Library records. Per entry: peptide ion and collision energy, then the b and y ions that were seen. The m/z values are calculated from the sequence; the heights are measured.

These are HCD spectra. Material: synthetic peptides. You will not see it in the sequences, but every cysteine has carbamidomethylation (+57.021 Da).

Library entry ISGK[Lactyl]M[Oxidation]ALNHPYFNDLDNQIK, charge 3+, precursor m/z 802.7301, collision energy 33
147.113 59 y1
201.123 54 b2
258.145 55 b3
260.197 28 y2
388.255 10 y3
458.261 6 b4
502.298 40 y4
617.325 22 y5
676.333 14 b6
683.836 20 y11²⁺
730.409 30 y6
752.365 6 y12²⁺
781.377 6 b13²⁺
845.436 18 y7
895.433 9 b15²⁺
901.447 23 y15²⁺
959.479 28 y8
974.965 38 y16²⁺
1040.519 7 b9
1075.023 7 y17²⁺
1103.533 18 y18²⁺
1106.548 43 y9
1147.050 28 y19²⁺
1269.611 22 y10
1366.664 100 y11
1503.723 7 y12
1617.766 7 y13

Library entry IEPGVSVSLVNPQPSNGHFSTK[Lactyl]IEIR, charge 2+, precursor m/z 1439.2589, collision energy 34
175.119 84 y1
288.203 72 y2
530.330 35 y4
769.409 40 b8
779.405 48 y13²⁺
918.525 41 y7
1557.802 100 y13
1782.913 97 y15
1896.956 61 y16

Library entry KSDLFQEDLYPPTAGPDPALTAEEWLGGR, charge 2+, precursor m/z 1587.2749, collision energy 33
175.119 6 y1
289.162 5 y3
331.161 4 b3
444.245 6 b4
588.325 10 y5
717.368 7 y6
719.372 4 b6
848.415 9 b7
917.448 6 y8
963.442 25 b8
967.984 12 y19²⁺
1018.495 6 y9
1076.526 17 b9
1239.589 33 b10
1299.669 100 y12
1511.749 5 y14
1568.770 8 y15
1837.908 7 y18
1934.961 34 y19

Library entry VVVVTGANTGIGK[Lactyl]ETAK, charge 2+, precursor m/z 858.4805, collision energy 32
147.113 10 y1
199.144 96 b2
218.150 12 y2
298.213 100 b3
319.198 6 y3
397.281 6 b4
448.240 10 y4
498.329 2 b5
555.350 3 b6
626.387 1 b7
648.356 8 y5
660.344 6 y13²⁺
705.378 27 y6
740.430 2 b8
759.412 1 y15²⁺
818.462 8 y7
841.478 40 b9
875.483 14 y8
976.531 15 y9
1068.605 1 b12
1090.574 20 y10
1161.611 6 y11
1218.632 26 y12
1319.680 29 y13
1418.749 12 y14
1517.817 1 y15

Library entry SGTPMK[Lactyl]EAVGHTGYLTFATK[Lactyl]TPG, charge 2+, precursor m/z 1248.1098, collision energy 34
173.092 100 y2
274.140 45 y3
474.256 15 y4
674.318 11 b6
874.398 12 b8
1167.546 19 b11
1268.594 13 b12
1488.679 20 b14
1601.763 15 b15

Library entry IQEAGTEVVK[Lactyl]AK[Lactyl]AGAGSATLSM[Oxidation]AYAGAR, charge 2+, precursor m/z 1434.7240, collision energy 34
175.119 78 y1
242.150 56 b2
303.178 53 y3
371.193 54 b3
374.215 67 y4
537.278 32 y5
955.467 35 y9
1271.605 64 y13
1399.663 100 y15
1470.701 81 y16

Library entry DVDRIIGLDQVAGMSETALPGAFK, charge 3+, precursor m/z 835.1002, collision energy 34
147.113 7 y1
183.113 2 y3²⁺
215.103 3 b2
294.181 10 y2
365.218 4 y3
385.214 1 b7²⁺
422.240 5 y4
441.756 2 b8²⁺
486.231 6 b4
519.293 100 y5
563.299 4 b10²⁺
599.315 8 b5
612.833 5 b11²⁺
632.377 14 y6
676.862 2 b13²⁺
703.414 12 y7
712.399 32 b6
769.420 12 b7
804.461 17 y8
882.504 30 b8
933.504 8 y9
997.531 32 b9
1020.536 20 y10
1041.530 1 b20²⁺
1087.586 4 y21²⁺
1125.590 45 b10
1151.577 5 y11
1208.598 14 y12
1224.658 13 b11
1279.635 12 y13
1295.695 9 b12
1352.717 15 b13
1378.703 1 y14
1483.757 3 b14

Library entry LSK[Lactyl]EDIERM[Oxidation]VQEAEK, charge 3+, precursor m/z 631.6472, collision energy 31
147.113 79 y1
201.123 54 b2
276.155 66 y2
347.193 27 y3
352.185 1 y6²⁺
476.235 3 y4
568.274 12 y9²⁺
595.790 2 b9²⁺
624.816 12 y10²⁺
645.309 7 b5
682.330 36 y11²⁺
703.362 10 y6
709.353 7 b11²⁺
746.851 53 y12²⁺
773.875 2 b12²⁺
846.909 60 y13²⁺
850.398 19 y7
890.425 100 y14²⁺
1363.652 2 y11
1417.699 2 b11

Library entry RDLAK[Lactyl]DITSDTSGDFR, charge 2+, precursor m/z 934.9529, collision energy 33
175.119 19 y1
272.135 7 b2
322.187 100 y2
385.219 2 b3
456.257 4 b4
581.268 2 y5
656.373 4 b5
682.315 24 y6
771.400 31 b6
884.484 5 b7
985.422 4 y9
985.531 3 b8
1098.506 19 y10
1187.590 26 b10
1213.533 3 y11
1288.638 3 b11
1375.670 2 b12
1413.649 3 y12
1432.691 2 b13
1547.718 46 b14
1597.770 4 y14
1694.787 2 b15
1712.797 3 y15

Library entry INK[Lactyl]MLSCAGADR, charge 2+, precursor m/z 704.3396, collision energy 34
175.119 37 y1
228.134 17 b2
290.146 6 y2
361.183 3 y3
418.204 21 y4
428.250 100 b3
489.242 21 y5
559.291 13 b4
672.375 2 b5

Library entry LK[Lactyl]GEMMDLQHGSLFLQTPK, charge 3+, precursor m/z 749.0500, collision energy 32
147.113 43 y1
244.166 100 y2
314.207 20 b2
345.213 32 y3
473.272 7 y4
500.271 3 b4
564.314 6 y10²⁺
586.356 4 y5
684.885 6 y12²⁺
807.919 4 y14²⁺
846.508 6 y7
873.439 3 y15²⁺
933.540 4 y8
937.961 1 y16²⁺
966.471 49 y17²⁺
990.463 2 b8
990.562 7 y9
1001.492 8 b17²⁺
1066.529 10 y18²⁺
1127.621 14 y10
1255.679 3 y11
1368.763 2 y12
1399.634 8 b12

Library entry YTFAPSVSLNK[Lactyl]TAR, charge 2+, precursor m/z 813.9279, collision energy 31
175.119 17 y1
246.156 1 y2
265.118 17 b2
347.204 6 y3
412.187 9 b3
483.224 6 b4
547.320 3 y4
572.820 14 y10²⁺
608.338 5 y11²⁺
661.363 7 y5
681.872 1 y12²⁺
732.396 3 y13²⁺
774.447 4 y6
861.479 20 y7
960.547 8 y8
1047.579 7 y9
1144.632 100 y10
1215.669 10 y11
1362.738 4 y12

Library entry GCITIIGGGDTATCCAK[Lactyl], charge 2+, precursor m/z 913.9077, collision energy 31
218.059 1 b2
219.134 100 y1
290.171 41 y2
331.143 7 b3
432.191 7 b4
545.275 9 b5
698.316 9 y13²⁺
715.381 8 b7
772.402 3 b8
1169.456 13 y11
1282.540 7 y12

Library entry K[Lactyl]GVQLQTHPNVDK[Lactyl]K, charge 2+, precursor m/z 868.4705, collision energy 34
147.113 8 y1
258.145 44 b2
347.229 75 y2
357.213 72 b3
462.256 19 y3
485.272 22 b4
561.324 8 y4
598.356 6 b5
675.367 8 y5
690.367 3 y11²⁺
726.414 6 b6
772.420 100 y6
909.479 17 y7
964.521 20 b8
1010.527 19 y8
1138.585 10 y9
1175.617 4 b10
1251.669 21 y10
1274.685 3 b11
1379.728 5 y11
1389.712 17 b12